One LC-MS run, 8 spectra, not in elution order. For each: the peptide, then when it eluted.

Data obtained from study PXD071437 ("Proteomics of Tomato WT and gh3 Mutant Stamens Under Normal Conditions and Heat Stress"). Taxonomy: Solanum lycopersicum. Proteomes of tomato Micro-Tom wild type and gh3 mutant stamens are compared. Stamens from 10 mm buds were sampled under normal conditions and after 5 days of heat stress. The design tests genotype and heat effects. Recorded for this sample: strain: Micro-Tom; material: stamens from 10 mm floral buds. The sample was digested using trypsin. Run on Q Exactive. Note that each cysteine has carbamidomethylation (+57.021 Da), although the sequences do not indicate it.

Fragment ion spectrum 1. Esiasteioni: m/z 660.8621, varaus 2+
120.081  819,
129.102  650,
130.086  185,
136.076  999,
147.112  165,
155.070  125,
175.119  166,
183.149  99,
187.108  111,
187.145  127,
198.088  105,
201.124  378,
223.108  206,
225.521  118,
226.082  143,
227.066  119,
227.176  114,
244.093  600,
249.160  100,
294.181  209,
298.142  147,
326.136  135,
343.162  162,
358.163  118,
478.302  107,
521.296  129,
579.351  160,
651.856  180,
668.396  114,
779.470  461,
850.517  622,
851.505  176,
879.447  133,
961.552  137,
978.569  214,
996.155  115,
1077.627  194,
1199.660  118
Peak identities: 147.11 (y1 +K); 294.18 (y2 +F); 478.30 (y4 +AL); 579.35 (y5 +T); 779.47 (y7 +SL); 850.52 (y8 +A); 978.57 (y9 +Q); 1077.63 (y10 +V); 244.09 (b2 +QD); 343.16 (b3 +V); 129.10 (y1-H2O); 130.09 (y1-NH3); 961.55 (y9-NH3); 226.08 (b2-H2O); 227.07 (b2-NH3); 326.14 (b3-NH3); 651.86 (prec-H2O++); 201.12 (int(SL)); 120.08 (Imm-F)
Hits:
1. QDVQASLTALFK	firm
tR = 85.2 min

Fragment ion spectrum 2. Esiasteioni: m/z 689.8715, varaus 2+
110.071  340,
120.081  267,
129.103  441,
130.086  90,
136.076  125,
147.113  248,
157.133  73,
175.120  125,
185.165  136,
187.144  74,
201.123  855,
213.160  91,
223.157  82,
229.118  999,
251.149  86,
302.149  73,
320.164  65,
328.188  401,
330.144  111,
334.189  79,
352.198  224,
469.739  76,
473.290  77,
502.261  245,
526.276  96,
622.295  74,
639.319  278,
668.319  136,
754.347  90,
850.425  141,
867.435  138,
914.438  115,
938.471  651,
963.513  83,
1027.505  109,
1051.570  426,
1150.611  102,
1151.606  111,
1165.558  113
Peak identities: 147.11 (y1 +K); 502.26 (y5); 639.32 (y6 +H); 320.16 (y6++); 754.35 (y7 +D); 867.44 (y8 +I); 938.47 (y9 +A); 469.74 (y9++); 1051.57 (y10 +I); 526.28 (y10++); 1150.61 (y11 +V); 229.12 (b2 +DI); 328.19 (b3 +V); 129.10 (y1-H2O); 130.09 (y1-NH3); 622.30 (y6-NH3); 201.12 (a2); 185.17 (int(IV-CO)); 213.16 (int(IV)); 110.07 (Imm-H); 1151.61 (y11 13C)
Hits:
1. DIVIAIDHGPNSK	firm
tR = 53.5 min

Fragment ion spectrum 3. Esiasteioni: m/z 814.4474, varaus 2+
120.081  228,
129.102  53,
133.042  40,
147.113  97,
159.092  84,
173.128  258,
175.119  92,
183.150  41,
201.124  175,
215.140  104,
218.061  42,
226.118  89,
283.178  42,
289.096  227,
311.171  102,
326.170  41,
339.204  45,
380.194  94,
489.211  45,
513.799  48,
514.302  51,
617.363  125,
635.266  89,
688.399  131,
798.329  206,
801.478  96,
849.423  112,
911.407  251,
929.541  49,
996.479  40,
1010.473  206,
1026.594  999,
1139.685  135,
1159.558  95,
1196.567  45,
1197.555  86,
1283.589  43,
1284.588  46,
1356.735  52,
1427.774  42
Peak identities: 147.11 (y1 +K); 617.36 (y6); 688.40 (y7 +A); 801.48 (y8 +L); 929.54 (y9 +Q); 1026.59 (y10 +P); 513.80 (y10++); 1139.69 (y11 +L); 1356.74 (y13 +GC); 1427.77 (y14 +A); 201.12 (b2 +SI); 489.21 (b5 +AGC); 129.10 (y1-H2O); 311.17 (b4-H2O); 173.13 (a2); 218.06 (int(GC)); 226.12 (int(PQ)); 289.10 (int(AGC)); 339.20 (int(LPQ)); 133.04 (Imm-C(cam)); 514.30 (y10++ 13C)
Hits:
1. SIAGCLPQLASAQALK	firm
Apparently also in the isolation window: ELTSWVIYSDEER [z=2] - 175.12 (y1); 635.27 (y5); 798.33 (y6); 911.41 (y7); 1010.47 (y8); 1196.57 (y9); 1283.59 (y10)
tR = 74.0 min

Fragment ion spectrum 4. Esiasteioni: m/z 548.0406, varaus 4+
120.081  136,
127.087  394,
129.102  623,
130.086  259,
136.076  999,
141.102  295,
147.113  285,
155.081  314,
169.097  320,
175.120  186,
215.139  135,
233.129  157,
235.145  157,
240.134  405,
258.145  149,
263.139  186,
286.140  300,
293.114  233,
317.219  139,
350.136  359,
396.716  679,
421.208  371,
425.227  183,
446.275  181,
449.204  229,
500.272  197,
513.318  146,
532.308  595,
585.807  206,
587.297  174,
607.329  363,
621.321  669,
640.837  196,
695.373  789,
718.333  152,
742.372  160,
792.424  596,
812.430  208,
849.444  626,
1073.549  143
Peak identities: 147.11 (y1 +K); 317.22 (y3 +GI); 532.31 (y5 +SQ); 695.37 (y6 +Y); 792.42 (y7 +P); 396.72 (y7++); 849.44 (y8 +G); 425.23 (y8++); 258.15 (b2 +KE); 500.27 (b4 +EI); 587.30 (b5 +S); 585.81 (b11++); 621.32 (b12++ +A); 129.10 (y1-H2O); 130.09 (y1-NH3); 240.13 (b2-H2O); 127.09 (int(GP-CO)); 141.10 (int(AP-CO)); 155.08 (int(GP)); 169.10 (int(AP)); 136.08 (Imm-Y)
Hits:
1. KEEISTDKAPAAVGPYSQGIK	firm
tR = 46.3 min

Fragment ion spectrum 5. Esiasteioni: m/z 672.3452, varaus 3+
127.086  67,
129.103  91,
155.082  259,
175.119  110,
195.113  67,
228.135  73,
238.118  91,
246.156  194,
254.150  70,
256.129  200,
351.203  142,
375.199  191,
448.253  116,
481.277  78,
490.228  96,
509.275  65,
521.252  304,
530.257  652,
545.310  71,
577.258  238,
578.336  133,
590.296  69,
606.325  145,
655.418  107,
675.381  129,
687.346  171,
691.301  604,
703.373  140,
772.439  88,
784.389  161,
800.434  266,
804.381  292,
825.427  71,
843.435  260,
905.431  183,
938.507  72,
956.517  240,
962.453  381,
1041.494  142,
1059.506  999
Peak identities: 175.12 (y1 +R); 246.16 (y2 +A); 375.20 (y3 +E); 490.23 (y4 +D); 577.26 (y5 +S); 691.30 (y6 +N); 804.38 (y7 +L); 905.43 (y8 +T); 962.45 (y9 +G); 1059.51 (y10 +P); 530.26 (y10++); 784.39 (y16++); 254.15 (b3 +VGP); 351.20 (b4 +P); 448.25 (b5 +P); 545.31 (b6 +P); 843.44 (b10); 956.52 (b11 +L); 1041.49 (y10-H2O); 521.25 (y10-H2O++); 825.43 (b10-H2O); 938.51 (b11-H2O); 129.10 (a2); 127.09 (int(GP-CO)); 155.08 (int(GP)); 195.11 (int(PP)); 228.14 (int(LN)); 238.12 (int(PGT-H2O)); 256.13 (int(PGT)); 509.28 (int(PPSGGL))
Hits:
1. VGPPPPPSGGLPGTLNSDEAR	firm
tR = 58.4 min

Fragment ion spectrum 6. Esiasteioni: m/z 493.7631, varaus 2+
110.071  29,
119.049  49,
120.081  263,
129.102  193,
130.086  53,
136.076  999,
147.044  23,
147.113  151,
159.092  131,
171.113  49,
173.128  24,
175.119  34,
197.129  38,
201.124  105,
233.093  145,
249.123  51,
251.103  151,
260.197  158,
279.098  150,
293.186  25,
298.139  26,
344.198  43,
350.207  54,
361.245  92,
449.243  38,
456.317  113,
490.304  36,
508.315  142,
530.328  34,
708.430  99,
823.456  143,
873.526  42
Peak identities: 147.11 (y1 +K); 260.20 (y2 +L); 361.25 (y3 +T); 508.32 (y4 +F); 708.43 (y6 +SI); 823.46 (y7 +D); 279.10 (b2 +YD); 129.10 (y1-H2O); 130.09 (y1-NH3); 490.30 (y4-H2O); 251.10 (a2); 173.13 (int(SI-CO)); 201.12 (int(SI)); 249.12 (int(FT)); 449.24 (int(SIFT)); 120.08 (Imm-F); 136.08 (Imm-Y)
Hits:
1. YDSIFTLK	firm
tR = 70.8 min

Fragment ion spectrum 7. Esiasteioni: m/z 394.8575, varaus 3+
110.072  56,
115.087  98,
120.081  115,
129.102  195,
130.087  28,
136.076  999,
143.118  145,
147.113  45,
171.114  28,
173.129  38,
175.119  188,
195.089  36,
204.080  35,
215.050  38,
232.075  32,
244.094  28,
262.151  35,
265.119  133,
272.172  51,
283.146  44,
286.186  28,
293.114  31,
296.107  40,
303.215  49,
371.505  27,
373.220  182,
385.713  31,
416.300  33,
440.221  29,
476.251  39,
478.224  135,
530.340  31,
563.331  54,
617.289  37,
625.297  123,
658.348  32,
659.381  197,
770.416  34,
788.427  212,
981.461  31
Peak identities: 175.12 (y1 +R); 303.22 (y2 +K); 416.30 (y3 +I); 530.34 (y4 +N); 659.38 (y5 +E); 788.43 (y6 +E); 476.25 (y7++ +Y); 232.08 (b2 +AC); 286.19 (y2-NH3); 770.42 (y6-H2O); 385.71 (y6-H2O++); 204.08 (a2); 244.09 (int(EN)); 265.12 (int(YE-CO)); 293.11 (int(YE)); 136.08 (Imm-Y)
Hits:
1. ACYEENIKR	firm
tR = 26.6 min

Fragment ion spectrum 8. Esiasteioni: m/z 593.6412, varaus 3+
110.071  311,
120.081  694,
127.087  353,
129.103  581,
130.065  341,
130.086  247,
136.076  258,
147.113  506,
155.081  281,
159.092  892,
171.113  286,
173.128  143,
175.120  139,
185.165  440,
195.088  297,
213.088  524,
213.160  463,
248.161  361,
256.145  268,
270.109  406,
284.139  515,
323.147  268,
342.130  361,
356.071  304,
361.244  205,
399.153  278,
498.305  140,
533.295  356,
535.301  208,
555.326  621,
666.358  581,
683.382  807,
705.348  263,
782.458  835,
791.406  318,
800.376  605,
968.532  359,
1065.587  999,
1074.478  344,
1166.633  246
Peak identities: 147.11 (y1 +K); 248.16 (y2 +T); 361.24 (y3 +I); 498.31 (y4 +H); 555.33 (y5 +G); 683.38 (y6 +Q); 782.46 (y7 +V); 968.53 (y8 +W); 1065.59 (y9 +P); 533.30 (y9++); 1166.63 (y10 +T); 171.11 (b2 +IG); 129.10 (y1-H2O); 130.09 (y1-NH3); 666.36 (y6-NH3); 127.09 (int(GP-CO)); 155.08 (int(GP)); 195.09 (int(GH)); 213.09 (int(PD)); 256.15 (int(PW-CO)); 270.11 (int(GPD)); 284.14 (int(PW)); 323.15 (int(QGH)); 342.13 (int(PDE)); 399.15 (int(GPDE)); 705.35 (int(PWVQGH)); 110.07 (Imm-H); 159.09 (Imm-W)
Hits:
1. IGPDETTPWVQGHITK	firm
tR = 58.5 min